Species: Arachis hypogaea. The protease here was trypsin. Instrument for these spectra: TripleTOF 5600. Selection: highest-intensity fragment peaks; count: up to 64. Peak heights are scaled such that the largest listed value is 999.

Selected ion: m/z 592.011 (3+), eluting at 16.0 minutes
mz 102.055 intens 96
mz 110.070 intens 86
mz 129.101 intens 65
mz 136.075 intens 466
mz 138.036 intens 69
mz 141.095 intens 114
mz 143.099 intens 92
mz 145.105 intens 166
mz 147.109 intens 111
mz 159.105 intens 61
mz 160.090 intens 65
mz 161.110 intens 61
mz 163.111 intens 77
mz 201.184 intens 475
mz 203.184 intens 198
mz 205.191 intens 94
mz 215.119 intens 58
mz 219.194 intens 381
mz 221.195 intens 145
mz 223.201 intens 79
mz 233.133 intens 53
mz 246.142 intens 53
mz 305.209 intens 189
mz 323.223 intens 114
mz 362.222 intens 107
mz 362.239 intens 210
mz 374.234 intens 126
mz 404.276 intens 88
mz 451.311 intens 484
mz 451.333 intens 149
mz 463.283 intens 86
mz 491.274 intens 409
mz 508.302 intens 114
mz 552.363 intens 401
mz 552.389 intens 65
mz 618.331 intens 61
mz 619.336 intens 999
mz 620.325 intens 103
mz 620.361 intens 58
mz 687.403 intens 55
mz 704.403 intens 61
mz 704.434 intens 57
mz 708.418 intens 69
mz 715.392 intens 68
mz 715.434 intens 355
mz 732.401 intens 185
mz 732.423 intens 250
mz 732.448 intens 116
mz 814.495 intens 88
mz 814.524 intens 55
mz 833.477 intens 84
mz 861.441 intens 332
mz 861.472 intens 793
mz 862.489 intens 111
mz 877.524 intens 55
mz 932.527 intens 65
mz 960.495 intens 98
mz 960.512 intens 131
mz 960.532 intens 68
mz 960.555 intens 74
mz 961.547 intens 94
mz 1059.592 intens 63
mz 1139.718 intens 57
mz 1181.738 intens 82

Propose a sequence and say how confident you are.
{"[+304.2054]-GEQLEVVYTK[+304.2054]": "99%"}

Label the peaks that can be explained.
102.06 [Imm-E], 136.08 [Imm-Y], 362.24 [b1], 451.31 [y1], 463.28 [a2], 491.27 [b2], 552.36 [y2], 619.34 [b3], 715.39 [b4-NH3], 715.43 [y3], 732.42 [b4], 814.50 [y4], 861.47 [b5], 960.53 [b6], 1059.59 [b7]

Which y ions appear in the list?
y1, y2, y3 and y4.

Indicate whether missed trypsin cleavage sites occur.
No.

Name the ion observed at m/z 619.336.
m/z 619.336 corresponds to b3, i.e. the first 3 residues (GEQ), charge 1+.